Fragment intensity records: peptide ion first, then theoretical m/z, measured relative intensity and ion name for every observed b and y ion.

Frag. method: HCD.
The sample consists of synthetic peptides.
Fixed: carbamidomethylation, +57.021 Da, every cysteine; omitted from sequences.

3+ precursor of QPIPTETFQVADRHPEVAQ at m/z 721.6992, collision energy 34
147.076 <999> y1 / 218.114 <297> y2 / 226.119 <81> b2 / 317.182 <81> y3 / 339.203 <160> b3 / 543.277 <297> y5
749.376 <226> y13^2+ / 813.897 <50> y14^2+ / 836.437 <146> y7 / 864.421 <108> y15^2+ / 912.947 <201> y16^2+ / 951.464 <135> y8
1022.501 <384> y9 / 1121.570 <181> y10 / 1249.628 <86> y11 / 1396.697 <80> y12 / 1497.745 <68> y13

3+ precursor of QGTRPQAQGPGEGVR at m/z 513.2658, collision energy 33
175.119 <170> y1 / 186.087 <28> b2 / 270.648 <16> b5^2+ / 307.666 <457> y6^2+ / 331.209 <290> y3 / 336.177 <106> y7^2+
370.196 <41> b7^2+ / 443.236 <13> b4 / 460.251 <97> y4 / 517.273 <525> y5 / 539.773 <10> b11^2+ / 540.289 <169> b5
548.281 <31> y11^2+ / 614.326 <661> y6 / 626.331 <37> y12^2+ / 668.347 <59> b6 / 671.347 <999> y7 / 676.855 <203> y13^2+
705.366 <424> y14^2+ / 739.385 <133> b7 / 799.406 <146> y8 / 867.443 <59> b8 / 870.443 <100> y9 / 924.465 <54> b9
998.501 <13> y10 / 1078.539 <10> b11 / 1095.554 <27> y11

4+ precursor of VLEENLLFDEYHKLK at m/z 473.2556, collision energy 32
147.113 <142> y1 / 213.160 <161> b2 / 260.197 <99> y2 / 263.179 <7> y4^2+ / 342.202 <139> b3 / 344.711 <24> y5^2+
360.522 <31> y8^3+ / 388.292 <124> y3 / 398.217 <15> y9^3+ / 409.232 <91> y6^2+ / 466.745 <289> y7^2+ / 471.245 <74> b4
525.351 <147> y4 / 540.280 <999> y8^2+ / 585.288 <236> b5 / 596.822 <282> y9^2+ / 653.364 <100> y10^2+ / 688.414 <134> y5
698.372 <147> b6 / 710.385 <7> y11^2+ / 774.906 <10> y12^2+ / 817.457 <138> y6 / 839.428 <5> y13^2+ / 932.484 <247> y7
1079.552 <79> y8 / 1192.636 <12> y9

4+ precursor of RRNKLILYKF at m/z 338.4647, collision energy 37
157.108 <89> b2^2+ / 166.086 <60> y1 / 214.130 <109> b3^2+ / 223.482 <104> b5^3+ / 278.177 <999> b4^2+ / 294.181 <507> y2
334.719 <182> b5^2+ / 391.261 <160> b6^2+ / 427.252 <139> b3 / 447.803 <55> b7^2+ / 457.245 <98> y3 / 555.347 <124> b4
668.431 <115> b5

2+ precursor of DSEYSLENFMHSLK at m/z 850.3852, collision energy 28
147.113 <303> y1 / 203.066 <228> b2 / 260.197 <151> y2 / 332.109 <999> b3 / 347.229 <584> y3 / 484.288 <492> y4
495.172 <279> b4 / 559.787 <82> y9^2+ / 582.204 <281> b5 / 603.303 <330> y10^2+ / 615.328 <309> y5 / 677.274 <176> b11^2+
684.834 <805> y11^2+ / 695.288 <88> b6 / 749.356 <384> y12^2+ / 762.397 <268> y6 / 792.872 <319> y13^2+ / 824.331 <117> b7
876.440 <715> y7 / 938.374 <48> b8 / 1005.482 <910> y8 / 1085.442 <124> b9 / 1118.566 <573> y9 / 1205.598 <975> y10
1216.483 <25> b10 / 1353.542 <84> b11 / 1368.662 <192> y11 / 1440.574 <20> b12

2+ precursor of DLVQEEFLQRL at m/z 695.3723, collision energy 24
132.102 <11> y1 / 229.118 <999> b2 / 288.203 <443> y2 / 328.187 <590> b3 / 338.711 <5> y5^2+ / 403.232 <5> y6^2+
416.262 <431> y3 / 456.245 <149> b4 / 529.346 <324> y4 / 531.783 <407> y8^2+ / 581.317 <444> y9^2+ / 585.288 <183> b5
629.825 <314> b10^2+ / 637.859 <13> y10^2+ / 676.414 <387> y5 / 714.330 <123> b6 / 805.457 <435> y6 / 861.399 <108> b7
934.499 <637> y7 / 974.483 <94> b8 / 1062.558 <715> y8 / 1102.542 <39> b9 / 1161.626 <138> y9 / 1258.643 <5> b10

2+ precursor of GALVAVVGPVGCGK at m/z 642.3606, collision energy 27
129.066 <6> b2 / 147.113 <9> y1 / 204.134 <36> y2 / 242.150 <499> b3 / 341.218 <212> b4 / 364.165 <34> y3
387.202 <11> y8^2+ / 412.255 <396> b5 / 421.186 <142> y4 / 436.737 <14> y9^2+ / 472.255 <6> y10^2+ / 511.324 <442> b6
520.255 <10> y5 / 521.789 <14> y11^2+ / 578.331 <4> y12^2+ / 610.392 <132> b7 / 617.308 <357> y6 / 667.414 <50> b8
674.329 <999> y7 / 764.466 <5> b9 / 773.397 <601> y8 / 863.535 <7> b10 / 872.466 <316> y9 / 920.556 <2> b11
943.503 <472> y10 / 1042.571 <68> y11 / 1080.587 <5> b12 / 1155.655 <3> y12

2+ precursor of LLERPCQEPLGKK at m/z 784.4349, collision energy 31
147.113 <260> y1 / 227.175 <78> b2 / 275.208 <172> y2 / 332.229 <298> y3 / 512.319 <136> b4 / 513.755 <160> b8^2+
542.366 <523> y5 / 562.282 <107> b9^2+ / 606.830 <83> y10^2+ / 727.893 <78> y12^2+ / 897.461 <122> b7 / 1026.504 <999> b8
1056.551 <201> y9 / 1236.641 <542> b10 / 1293.662 <570> b11 / 1421.757 <235> b12

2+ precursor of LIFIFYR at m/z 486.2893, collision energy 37
175.119 <227> y1 / 227.175 <198> b2 / 338.182 <73> y2 / 374.244 <28> b3 / 485.251 <322> y3 / 598.335 <268> y4
745.403 <999> y5 / 858.487 <87> y6

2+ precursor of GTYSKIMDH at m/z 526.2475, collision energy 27
156.077 <999> y1 / 159.076 <37> b2 / 271.104 <50> y2 / 402.144 <30> y3 / 409.172 <22> b4 / 447.213 <201> y7^2+
497.737 <55> y8^2+ / 515.228 <75> y4 / 643.323 <35> y5 / 650.351 <32> b6 / 730.355 <142> y6 / 781.391 <39> b7
893.419 <98> y7 / 896.418 <115> b8